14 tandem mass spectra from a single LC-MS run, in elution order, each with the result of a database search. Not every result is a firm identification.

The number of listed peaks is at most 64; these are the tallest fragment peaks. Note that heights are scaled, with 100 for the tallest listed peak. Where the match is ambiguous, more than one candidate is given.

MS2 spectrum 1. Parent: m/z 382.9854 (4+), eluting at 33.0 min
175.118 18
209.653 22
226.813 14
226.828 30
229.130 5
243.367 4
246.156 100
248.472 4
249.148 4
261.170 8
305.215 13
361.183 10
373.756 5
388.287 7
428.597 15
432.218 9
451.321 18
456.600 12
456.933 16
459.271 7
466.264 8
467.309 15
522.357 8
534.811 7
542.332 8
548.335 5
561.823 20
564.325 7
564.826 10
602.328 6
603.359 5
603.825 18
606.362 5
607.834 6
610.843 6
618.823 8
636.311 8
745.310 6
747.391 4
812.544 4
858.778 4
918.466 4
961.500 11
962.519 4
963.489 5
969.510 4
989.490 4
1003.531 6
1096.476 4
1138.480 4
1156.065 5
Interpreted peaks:
175.118	y1+
246.156	y2+
361.183	y3+
432.218	y4+
636.311	y6+
534.811	y7++
428.597	b6+++
229.130	y2-NH3+
467.309	b3-NH3++
305.215	whole tag
Sequence: [TMTpro]-RK[TMTpro]GFADAR, 0.95
Monoisotopic mass: 1527.9131 Da
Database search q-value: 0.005
Residues the ladder does not order: G3-F4

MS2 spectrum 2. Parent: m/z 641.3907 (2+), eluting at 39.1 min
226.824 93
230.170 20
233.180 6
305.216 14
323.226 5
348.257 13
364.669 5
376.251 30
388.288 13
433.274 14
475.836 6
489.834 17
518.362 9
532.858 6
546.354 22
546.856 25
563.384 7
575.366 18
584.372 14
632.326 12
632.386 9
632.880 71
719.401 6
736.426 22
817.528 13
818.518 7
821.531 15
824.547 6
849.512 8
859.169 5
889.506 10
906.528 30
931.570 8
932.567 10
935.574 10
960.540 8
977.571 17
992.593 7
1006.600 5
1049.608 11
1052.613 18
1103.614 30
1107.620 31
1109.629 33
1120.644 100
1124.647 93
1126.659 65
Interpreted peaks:
736.426	y4+
849.512	y5+
906.528	y6+
376.251	b1+
433.274	b2+
546.354	b3+
489.834	b4++
546.856	b5++
575.366	b6++
719.401	y4-NH3+
889.506	y6-NH3+
348.257	a1+
518.362	a3+
632.386	parent-H2O++
632.880	parent-NH3++
305.216	whole tag
Sequence: [TMTpro]-AGLK[TMTpro]NGN, 0.90
Monoisotopic mass: 1280.7698 Da
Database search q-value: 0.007
Residues the ladder does not order: none

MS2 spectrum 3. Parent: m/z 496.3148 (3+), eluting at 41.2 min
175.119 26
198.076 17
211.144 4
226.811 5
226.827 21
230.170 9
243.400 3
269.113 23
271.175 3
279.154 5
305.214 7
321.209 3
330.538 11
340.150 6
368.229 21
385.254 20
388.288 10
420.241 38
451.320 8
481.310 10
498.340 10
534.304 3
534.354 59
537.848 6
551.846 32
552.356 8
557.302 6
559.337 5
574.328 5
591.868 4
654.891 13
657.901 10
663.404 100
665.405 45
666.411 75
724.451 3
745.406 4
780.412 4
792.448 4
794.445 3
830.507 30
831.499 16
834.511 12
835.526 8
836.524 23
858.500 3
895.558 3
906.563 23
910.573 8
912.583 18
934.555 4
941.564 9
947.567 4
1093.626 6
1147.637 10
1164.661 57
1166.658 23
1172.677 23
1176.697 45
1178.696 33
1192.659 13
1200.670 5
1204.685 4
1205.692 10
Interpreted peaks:
175.119	y1+
385.254	y3+
498.340	y4+
534.354	y6++
420.241	b1+
557.302	b2+
279.154	b2++
551.846	b4++
271.175	y2-NH3+
368.229	y3-NH3+
481.310	y4-NH3+
305.214	whole tag
Sequence: [TMTpro]-DHK[TMTpro]LPIR, 0.95
Monoisotopic mass: 1485.9277 Da
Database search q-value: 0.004
Residues the ladder does not order: P5-I6

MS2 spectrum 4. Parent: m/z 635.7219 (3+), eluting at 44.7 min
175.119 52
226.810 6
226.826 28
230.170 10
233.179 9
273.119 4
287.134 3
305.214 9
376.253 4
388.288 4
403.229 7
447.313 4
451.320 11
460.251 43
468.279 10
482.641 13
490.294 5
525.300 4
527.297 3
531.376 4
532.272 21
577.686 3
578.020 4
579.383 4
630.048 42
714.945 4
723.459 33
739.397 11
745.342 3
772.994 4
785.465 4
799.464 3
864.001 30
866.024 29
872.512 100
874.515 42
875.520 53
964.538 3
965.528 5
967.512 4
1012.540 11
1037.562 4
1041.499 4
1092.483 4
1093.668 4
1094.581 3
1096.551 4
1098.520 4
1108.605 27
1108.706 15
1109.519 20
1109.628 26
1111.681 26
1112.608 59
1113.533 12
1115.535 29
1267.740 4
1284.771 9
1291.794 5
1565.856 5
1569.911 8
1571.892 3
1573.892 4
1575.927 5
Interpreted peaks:
175.119	y1+
460.251	y4+
1012.540	y9+
447.313	b2++
723.459	b7++
772.994	b8++
866.024	b10++
273.119	y2-NH3+
714.945	b7-NH3++
630.048	parent-NH3+++
305.214	whole tag
Sequence: [TMTpro]-K[TMTpro]RPVLQDVADR, 0.30
Further peaks fit a co-eluting peptide: [TMTpro]-YGVDEVER/2 at m/z 635.83, with y3+ 403.229, b2+ 525.300, y4+ 532.272, b4+ 739.397, b6+ 967.512, b7+ 1096.551

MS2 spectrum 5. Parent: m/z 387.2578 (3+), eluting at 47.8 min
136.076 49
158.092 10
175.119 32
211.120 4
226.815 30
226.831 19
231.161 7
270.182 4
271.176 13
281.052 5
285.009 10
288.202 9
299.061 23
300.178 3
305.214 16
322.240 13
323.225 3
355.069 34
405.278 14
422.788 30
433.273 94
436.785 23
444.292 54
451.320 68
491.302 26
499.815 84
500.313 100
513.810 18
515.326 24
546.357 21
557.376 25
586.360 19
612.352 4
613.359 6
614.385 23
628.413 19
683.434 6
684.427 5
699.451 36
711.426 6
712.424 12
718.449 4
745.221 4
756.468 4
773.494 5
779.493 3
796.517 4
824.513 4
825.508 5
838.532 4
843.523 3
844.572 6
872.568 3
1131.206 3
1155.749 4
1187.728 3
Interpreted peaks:
175.119	y1+
288.202	y2+
444.292	y4+
557.376	y5+
628.413	y6+
699.451	y7+
231.161	b1++
773.494	b5+
872.568	b6+
436.785	b6++
158.092	y1-NH3+
271.176	y2-NH3+
515.326	b2-NH3+
586.360	b3-NH3+
756.468	b5-NH3+
844.572	a6+
270.182	internal LGV
305.214	whole tag
Sequence: [TMTpro]-RAALGVLR, 0.98
Monoisotopic mass: 1158.7522 Da
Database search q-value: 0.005
Residues the ladder does not order: none

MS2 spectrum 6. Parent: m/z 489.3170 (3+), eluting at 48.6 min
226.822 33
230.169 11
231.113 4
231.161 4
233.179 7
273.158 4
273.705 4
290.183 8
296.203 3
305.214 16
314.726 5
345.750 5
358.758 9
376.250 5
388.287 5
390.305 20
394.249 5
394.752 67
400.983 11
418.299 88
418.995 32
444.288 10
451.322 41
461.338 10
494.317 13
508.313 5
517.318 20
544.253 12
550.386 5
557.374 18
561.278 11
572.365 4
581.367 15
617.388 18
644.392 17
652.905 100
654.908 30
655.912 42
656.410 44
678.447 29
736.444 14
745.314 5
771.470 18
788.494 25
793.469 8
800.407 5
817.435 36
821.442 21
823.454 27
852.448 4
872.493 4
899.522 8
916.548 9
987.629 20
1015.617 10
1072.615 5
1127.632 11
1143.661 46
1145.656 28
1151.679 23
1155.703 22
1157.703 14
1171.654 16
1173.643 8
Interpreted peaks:
451.322	y1+
550.386	y2+
678.447	y4+
793.469	y5+
231.161	b1++
788.494	b4+
394.752	b4++
916.548	b6+
1015.617	b7+
508.313	b7++
494.317	y7-H2O++
557.374	b2-NH3+
771.470	b4-NH3+
899.522	b6-NH3+
987.629	a7+
305.214	whole tag
Sequence: [TMTpro]-RLVDAGVK[TMTpro], 0.65

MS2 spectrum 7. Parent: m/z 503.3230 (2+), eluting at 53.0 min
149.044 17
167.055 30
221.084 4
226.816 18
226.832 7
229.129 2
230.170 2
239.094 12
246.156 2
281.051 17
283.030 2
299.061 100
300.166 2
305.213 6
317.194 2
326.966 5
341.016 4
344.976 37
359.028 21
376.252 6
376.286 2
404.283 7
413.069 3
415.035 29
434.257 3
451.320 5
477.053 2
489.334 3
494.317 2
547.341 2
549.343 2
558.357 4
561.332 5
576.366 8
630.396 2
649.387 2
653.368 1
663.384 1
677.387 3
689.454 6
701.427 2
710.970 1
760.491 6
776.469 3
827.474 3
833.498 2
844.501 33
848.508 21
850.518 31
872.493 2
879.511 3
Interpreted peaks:
246.156	y2+
317.194	y3+
404.283	b1+
576.366	b3+
689.454	b4+
760.491	b5+
229.129	y2-NH3+
300.166	y3-NH3+
558.357	b3-H2O+
376.286	a1+
494.317	parent-H2O++
305.213	whole tag
Sequence: [TMTpro]-VTALAAR, 0.60

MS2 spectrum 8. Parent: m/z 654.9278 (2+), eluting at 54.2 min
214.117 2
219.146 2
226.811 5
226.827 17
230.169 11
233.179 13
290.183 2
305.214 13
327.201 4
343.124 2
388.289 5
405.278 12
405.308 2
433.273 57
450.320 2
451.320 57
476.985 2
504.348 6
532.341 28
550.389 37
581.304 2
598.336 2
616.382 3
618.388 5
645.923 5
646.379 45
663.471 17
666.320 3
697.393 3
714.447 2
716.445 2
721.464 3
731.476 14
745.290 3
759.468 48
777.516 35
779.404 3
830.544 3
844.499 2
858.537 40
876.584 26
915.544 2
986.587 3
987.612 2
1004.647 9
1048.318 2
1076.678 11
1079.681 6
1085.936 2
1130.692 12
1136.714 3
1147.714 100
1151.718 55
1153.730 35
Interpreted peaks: none
Sequence: not identified

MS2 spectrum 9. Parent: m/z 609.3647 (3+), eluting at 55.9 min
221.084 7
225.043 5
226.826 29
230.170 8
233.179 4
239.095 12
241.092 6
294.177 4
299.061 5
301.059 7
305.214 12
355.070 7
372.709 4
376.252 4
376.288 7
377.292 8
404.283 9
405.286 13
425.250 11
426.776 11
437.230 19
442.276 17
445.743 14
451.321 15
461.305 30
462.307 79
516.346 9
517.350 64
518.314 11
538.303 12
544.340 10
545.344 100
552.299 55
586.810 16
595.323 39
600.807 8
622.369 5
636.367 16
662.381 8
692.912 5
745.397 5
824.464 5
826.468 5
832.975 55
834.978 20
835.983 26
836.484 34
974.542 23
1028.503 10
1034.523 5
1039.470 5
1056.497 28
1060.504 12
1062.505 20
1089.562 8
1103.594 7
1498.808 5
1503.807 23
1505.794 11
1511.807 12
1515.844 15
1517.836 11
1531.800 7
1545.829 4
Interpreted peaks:
442.276	y4+
974.542	y8+
1089.562	y9+
426.776	b2++
636.367	b5++
692.912	b6++
425.250	y4-NH3+
305.214	whole tag
Sequence: [TMTpro]-K[TMTpro]DYQQLPGLR, 0.55

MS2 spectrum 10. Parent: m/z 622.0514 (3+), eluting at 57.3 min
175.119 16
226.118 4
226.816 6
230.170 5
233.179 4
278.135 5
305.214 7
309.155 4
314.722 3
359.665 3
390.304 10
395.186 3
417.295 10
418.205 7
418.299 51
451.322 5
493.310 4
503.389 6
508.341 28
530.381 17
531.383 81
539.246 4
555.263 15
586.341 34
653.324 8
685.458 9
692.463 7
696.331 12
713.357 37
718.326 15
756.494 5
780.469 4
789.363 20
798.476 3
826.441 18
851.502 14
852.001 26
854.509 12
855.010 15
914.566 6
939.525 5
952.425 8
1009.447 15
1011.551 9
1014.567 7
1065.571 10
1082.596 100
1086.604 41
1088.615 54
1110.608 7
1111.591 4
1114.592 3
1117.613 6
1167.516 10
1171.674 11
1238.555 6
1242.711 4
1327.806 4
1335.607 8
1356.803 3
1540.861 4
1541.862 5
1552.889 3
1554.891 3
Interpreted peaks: none
Sequence: unknown
Some peaks fit a peptide that may have been co-isolated: [TMTpro]-LIPAGTGYAYHQDR/3 at m/z 622.67, with y1+ 175.119, y3+ 418.205, b2+ 531.383, y4+ 555.263, y5+ 718.326, b5+ 756.494, y6+ 789.363, b7+ 914.566, y7+ 952.425, y8+ 1009.447, y10+ 1167.516, y11+ 1238.555, y12+ 1335.607

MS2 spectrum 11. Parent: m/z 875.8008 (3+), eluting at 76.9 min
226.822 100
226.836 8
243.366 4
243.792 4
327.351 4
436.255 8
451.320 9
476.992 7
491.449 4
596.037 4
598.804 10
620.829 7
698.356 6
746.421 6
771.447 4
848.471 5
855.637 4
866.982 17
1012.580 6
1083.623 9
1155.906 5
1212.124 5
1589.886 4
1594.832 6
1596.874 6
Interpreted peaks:
771.447	y8+
1012.580	y11+
1083.623	y12+
436.255	b1+
746.421	b4+
598.804	b8++
698.356	b10++
Sequence: [TMTpro]-MPVNTHPDAQFAGAIGAAVIGQR, 0.90
Monoisotopic mass: 2624.3818 Da
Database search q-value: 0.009
Residues the ladder does not order: P2-N4, T5-D8, A9-Q10, G13-I15, G16-R23

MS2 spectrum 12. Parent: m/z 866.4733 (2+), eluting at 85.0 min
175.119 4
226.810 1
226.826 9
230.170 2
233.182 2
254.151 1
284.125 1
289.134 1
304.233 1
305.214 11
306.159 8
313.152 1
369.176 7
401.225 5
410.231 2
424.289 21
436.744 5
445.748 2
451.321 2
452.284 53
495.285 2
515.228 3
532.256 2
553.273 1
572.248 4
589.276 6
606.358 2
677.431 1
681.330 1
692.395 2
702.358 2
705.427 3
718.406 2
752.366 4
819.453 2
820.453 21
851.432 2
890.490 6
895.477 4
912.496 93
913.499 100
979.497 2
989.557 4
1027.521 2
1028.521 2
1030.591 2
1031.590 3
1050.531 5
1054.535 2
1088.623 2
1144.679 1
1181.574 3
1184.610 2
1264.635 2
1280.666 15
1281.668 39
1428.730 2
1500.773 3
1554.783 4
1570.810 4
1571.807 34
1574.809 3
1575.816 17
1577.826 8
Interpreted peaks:
175.119	y1+
306.159	y2+
532.256	y4+
589.276	y5+
702.358	y6+
912.496	y8+
1027.521	y9+
1280.666	y12+
452.284	b1+
606.358	b3+
705.427	b4+
820.453	b5+
1030.591	b7+
289.134	y2-NH3+
515.228	y4-NH3+
572.248	y5-NH3+
895.477	y8-NH3+
424.289	a1+
677.431	a4+
254.151	internal PGV
284.125	internal GPE
369.176	internal PGVD
305.214	whole tag
913.499	y8+ 13C
1028.521	y9+ 13C
Sequence: [TMTpro]-FPGVDPLLGPEMR, 0.99
Monoisotopic mass: 1730.9350 Da
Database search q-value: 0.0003
Residues the ladder does not order: P2-G3, P6-L7, P10-E11
Further peaks fit a co-eluting peptide: [TMTpro]-ALNDTAVVTQTMAQVAQSYQR/3 at m/z 867.12, with y4+ 553.273, y5+ 681.330, b4+ 718.406, y6+ 752.366, b5+ 819.453, y7+ 851.432, b6+ 890.490, y8+ 979.497, b7+ 989.557, y9+ 1050.531, b8+ 1088.623, y10+ 1181.574

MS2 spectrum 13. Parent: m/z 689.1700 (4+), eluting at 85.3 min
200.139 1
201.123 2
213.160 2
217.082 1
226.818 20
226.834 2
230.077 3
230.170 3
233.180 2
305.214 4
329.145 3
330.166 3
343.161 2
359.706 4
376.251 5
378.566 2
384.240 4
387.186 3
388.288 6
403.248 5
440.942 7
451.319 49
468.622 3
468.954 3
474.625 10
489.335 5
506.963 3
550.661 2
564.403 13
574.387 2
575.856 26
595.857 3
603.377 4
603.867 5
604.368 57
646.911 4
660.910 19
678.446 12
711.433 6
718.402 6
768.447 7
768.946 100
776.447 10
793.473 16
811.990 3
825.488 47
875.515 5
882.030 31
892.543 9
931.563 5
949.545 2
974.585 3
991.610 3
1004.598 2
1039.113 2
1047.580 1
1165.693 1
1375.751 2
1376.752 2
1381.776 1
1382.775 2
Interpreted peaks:
451.319	y1+
564.403	y2+
678.446	y3+
793.473	y4+
892.543	y5+
991.610	y6+
376.251	b1+
489.335	b2+
603.377	b3+
718.402	b4+
575.856	b5++
604.368	b6++
660.910	b7++
711.433	b8++
768.946	b9++
825.488	b10++
882.030	b11++
931.563	b12++
776.447	y4-NH3+
875.515	y5-NH3+
974.585	y6-NH3+
595.857	b6-NH3++
213.160	internal LV
217.082	internal TD
230.077	internal ND
329.145	internal VDN
330.166	internal ITD
343.161	internal LND
387.186	internal GITD
305.214	whole tag
Sequence: [TMTpro]-ALNDK[TMTpro]GITDILVVDNLK[TMTpro], 0.99
Monoisotopic mass: 2752.6520 Da
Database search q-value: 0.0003
Residues the ladder does not order: none

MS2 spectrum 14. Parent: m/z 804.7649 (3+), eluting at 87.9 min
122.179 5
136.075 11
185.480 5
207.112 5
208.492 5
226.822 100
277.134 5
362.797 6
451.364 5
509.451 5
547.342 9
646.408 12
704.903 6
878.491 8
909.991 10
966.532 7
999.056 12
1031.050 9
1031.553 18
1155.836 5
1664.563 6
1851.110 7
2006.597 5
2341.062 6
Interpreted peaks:
547.342	b2+
646.408	b3+
909.991	b13++
966.532	b14++
1031.050	b15++
136.075	immonium Y
1031.553	b15++ 13C
Sequence: [TMTpro]-IEVPEVLRPYM[Oxidation]NGLEYIG, 0.90
Monoisotopic mass: 2411.2731 Da
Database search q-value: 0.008
Residues the ladder does not order: I1-E2, P4-G13, Y16-G18

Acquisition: Cleaved with trypsin. The measurements were made on Orbitrap Fusion Lumos.